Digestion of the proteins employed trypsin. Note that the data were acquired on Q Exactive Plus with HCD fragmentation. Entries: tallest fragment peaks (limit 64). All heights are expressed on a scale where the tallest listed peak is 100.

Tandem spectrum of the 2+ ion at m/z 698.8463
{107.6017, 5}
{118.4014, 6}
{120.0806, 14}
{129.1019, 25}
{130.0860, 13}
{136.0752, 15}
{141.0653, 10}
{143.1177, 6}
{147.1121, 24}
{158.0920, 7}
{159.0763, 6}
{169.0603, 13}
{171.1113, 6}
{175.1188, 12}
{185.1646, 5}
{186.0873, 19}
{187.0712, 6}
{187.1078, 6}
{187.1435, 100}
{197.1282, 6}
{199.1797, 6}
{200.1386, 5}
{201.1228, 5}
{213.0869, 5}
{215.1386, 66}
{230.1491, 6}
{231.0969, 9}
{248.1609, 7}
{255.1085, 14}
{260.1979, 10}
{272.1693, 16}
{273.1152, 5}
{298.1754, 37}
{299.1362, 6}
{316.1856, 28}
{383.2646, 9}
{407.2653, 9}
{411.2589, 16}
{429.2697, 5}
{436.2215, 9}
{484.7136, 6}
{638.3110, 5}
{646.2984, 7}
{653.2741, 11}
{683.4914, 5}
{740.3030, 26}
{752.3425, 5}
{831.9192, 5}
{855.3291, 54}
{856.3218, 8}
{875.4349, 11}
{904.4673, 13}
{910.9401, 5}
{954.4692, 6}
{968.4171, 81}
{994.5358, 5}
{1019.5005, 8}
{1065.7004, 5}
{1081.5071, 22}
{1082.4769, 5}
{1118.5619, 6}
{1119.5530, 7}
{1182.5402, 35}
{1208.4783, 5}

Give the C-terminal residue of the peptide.
K (lysine).

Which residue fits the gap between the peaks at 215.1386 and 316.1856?
Subtraction gives 101.0470, which matches the residue mass of threonine (T) (101.0477).

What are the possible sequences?
- TLTIIDSGC(+57.02)GMTK (high)

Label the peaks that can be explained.
| m/z | ion |
|---|---|
| 147.1121 | y1 |
| 248.1609 | y2 |
| 436.2215 | y4 |
| 653.2741 | y6 |
| 740.3030 | y7 |
| 855.3291 | y8 |
| 968.4171 | y9 |
| 484.7136 | y9^2+ |
| 1081.5071 | y10 |
| 1182.5402 | y11 |
| 215.1386 | b2 |
| 316.1856 | b3 |
| 429.2697 | b4 |
| 129.1019 | y1-H2O |
| 130.0860 | y1-NH3 |
| 230.1491 | y2-H2O |
| 197.1282 | b2-H2O |
| 298.1754 | b3-H2O |
| 411.2589 | b4-H2O |
| 187.1435 | a2 |

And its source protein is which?
Histidine kinase/HSP90-like ATPase domain-containing protein (AXG93_4689s1050, A0A176WK91), residues 81 to 93.

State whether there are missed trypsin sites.
None.

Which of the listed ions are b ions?
b2, b3 and b4.